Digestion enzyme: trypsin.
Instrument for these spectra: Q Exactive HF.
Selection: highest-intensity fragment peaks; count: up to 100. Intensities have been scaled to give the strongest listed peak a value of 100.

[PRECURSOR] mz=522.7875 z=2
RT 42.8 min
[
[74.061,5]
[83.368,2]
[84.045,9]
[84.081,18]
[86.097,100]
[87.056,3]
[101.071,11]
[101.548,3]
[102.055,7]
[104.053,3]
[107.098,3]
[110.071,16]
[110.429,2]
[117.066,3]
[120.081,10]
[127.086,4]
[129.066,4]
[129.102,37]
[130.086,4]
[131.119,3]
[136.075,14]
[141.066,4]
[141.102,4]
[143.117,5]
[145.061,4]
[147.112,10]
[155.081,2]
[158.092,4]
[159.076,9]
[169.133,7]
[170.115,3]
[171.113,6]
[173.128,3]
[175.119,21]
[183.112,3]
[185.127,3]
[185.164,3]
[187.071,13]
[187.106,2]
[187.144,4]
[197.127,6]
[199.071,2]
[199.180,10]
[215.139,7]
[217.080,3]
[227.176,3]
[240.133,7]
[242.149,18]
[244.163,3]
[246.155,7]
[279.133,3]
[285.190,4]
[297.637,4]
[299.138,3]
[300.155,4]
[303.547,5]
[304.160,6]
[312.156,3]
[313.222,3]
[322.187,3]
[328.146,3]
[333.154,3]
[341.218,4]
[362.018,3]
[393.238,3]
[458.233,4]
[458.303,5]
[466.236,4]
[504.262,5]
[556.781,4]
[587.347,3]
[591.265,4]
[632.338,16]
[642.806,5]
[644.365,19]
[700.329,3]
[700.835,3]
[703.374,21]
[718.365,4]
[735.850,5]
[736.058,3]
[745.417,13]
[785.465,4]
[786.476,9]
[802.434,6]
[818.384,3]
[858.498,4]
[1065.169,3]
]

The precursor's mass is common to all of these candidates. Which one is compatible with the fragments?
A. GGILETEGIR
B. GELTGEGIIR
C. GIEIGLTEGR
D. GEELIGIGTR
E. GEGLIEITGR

B, peptide GELTGEGIIR. b and y ions matched: 2 for A, 9 for B, 5 for C, 3 for D and 3 for E.

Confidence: 99%
Interpreted peaks:
Imm-T 74.061
Imm-E-H2O 84.045
Imm-L/I 86.097
Imm-E 102.055
y1-NH3+ 158.092
a2+ 159.076
y1+ 175.119
b2+ 187.071
b3+ 300.155
b5+ 458.233
y4+ 458.303
y5+ 587.347
y6+ 644.365
y7+ 745.417
y8+ 858.498